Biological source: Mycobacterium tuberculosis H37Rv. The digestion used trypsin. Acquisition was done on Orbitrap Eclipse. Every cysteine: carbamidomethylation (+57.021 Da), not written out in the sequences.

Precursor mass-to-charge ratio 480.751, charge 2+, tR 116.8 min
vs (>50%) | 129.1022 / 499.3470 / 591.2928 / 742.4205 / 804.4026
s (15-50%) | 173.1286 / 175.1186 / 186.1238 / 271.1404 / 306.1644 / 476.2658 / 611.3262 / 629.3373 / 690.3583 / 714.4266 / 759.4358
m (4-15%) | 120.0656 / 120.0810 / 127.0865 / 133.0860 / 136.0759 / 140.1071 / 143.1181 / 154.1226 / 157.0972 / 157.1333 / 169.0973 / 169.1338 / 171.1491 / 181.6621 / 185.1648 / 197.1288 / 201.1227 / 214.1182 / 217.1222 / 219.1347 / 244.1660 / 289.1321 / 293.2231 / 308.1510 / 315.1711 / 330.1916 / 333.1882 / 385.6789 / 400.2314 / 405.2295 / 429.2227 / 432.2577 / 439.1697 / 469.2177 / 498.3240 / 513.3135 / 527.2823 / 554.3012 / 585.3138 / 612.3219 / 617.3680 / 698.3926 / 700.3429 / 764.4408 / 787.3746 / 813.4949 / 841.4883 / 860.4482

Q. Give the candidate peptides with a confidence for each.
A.
1) GVNVDAVMR (99%)

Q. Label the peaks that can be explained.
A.
| m/z | ion |
|---|---|
| 129.10 | a2 |
| 157.10 | b2 |
| 175.12 | y1 |
| 271.14 | b3 |
| 289.13 | y2-17 |
| 306.16 | y2 |
| 405.23 | y3 |
| 476.27 | y4 |
| 591.29 | y5 |
| 690.36 | y6 |
| 787.37 | y7-17 |
| 804.40 | y7 |

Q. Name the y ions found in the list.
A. y1, y2, y3, y4, y5, y6 and y7.

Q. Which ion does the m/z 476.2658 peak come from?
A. m/z: 476.2658 | Ion: y4 | Description: the last 4 residues (AVMR), charge 1+

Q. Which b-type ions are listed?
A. b2 and b3.

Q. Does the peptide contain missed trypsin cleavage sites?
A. No site was missed.